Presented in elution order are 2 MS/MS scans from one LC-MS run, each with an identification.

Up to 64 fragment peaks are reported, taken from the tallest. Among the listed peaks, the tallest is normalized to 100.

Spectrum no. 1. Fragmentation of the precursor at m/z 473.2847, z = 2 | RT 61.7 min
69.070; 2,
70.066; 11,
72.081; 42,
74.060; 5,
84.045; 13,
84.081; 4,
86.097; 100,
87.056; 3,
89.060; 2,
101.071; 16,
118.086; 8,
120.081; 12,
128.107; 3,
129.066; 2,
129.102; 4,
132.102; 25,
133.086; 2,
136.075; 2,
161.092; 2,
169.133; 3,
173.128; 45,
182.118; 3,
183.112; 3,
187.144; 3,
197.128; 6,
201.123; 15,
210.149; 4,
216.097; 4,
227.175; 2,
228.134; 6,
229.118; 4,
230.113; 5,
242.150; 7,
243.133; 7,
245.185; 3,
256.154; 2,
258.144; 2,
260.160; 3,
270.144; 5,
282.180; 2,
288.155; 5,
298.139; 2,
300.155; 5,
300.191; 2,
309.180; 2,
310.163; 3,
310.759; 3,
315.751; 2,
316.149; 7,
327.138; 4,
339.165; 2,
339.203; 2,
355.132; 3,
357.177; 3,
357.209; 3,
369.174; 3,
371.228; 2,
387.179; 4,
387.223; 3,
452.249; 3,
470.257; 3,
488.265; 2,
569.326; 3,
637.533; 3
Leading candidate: SLSSLVVQL (strong)
Labelled peaks:
132.102  y_1
260.160  y_2
201.123  b_2
288.155  b_3
488.265  b_5
242.150  y_2-H2O
243.133  y_2-NH3
183.112  b_2-H2O
270.144  b_3-H2O
357.177  b_4-H2O
470.257  b_5-H2O
569.326  b_6-H2O
173.128  a_2
228.134  int VQ
282.180  int SLV-H2O
300.191  int SLV
387.223  int SSLV
72.081  imm V
84.045  imm Q-NH3
86.097  imm L/I
101.071  imm Q

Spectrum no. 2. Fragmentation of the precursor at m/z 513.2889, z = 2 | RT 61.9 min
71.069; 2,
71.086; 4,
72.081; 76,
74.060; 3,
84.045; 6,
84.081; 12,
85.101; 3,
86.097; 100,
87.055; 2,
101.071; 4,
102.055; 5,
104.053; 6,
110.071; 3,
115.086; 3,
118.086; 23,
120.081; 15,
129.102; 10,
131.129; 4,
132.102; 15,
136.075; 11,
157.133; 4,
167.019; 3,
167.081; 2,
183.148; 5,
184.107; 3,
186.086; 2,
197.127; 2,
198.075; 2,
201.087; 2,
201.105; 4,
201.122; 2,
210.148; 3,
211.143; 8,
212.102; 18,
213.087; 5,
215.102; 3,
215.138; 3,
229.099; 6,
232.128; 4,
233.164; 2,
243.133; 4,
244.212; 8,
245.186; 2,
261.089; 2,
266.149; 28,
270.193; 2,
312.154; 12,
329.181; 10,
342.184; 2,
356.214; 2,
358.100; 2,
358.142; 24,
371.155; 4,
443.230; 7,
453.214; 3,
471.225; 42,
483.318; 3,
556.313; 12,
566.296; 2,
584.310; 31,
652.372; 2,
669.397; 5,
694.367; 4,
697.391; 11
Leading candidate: IPMEILPNV (very strong)
Labelled peaks:
118.086  y_1
232.128  y_2
329.181  y_3
211.143  b_2
342.184  b_3
471.225  b_4
584.310  b_5
697.391  b_6
215.102  y_2-NH3
312.154  y_3-NH3
453.214  b_4-H2O
566.296  b_5-H2O
183.148  a_2
443.230  a_4
556.313  a_5
669.397  a_6
184.107  int PN-CO
201.105  int PM-CO
212.102  int PN
215.138  int EI-CO
229.099  int PM
243.133  int EI
261.089  int ME
356.214  int EIL
358.142  int PME
72.081  imm V
84.045  imm E-H2O
86.097  imm L/I
87.055  imm N
102.055  imm E
104.053  imm M

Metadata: Sampled organism(s): Homo sapiens. No protease digestion was performed before the peptides were measured. Acquisition instrument: Q Exactive HF.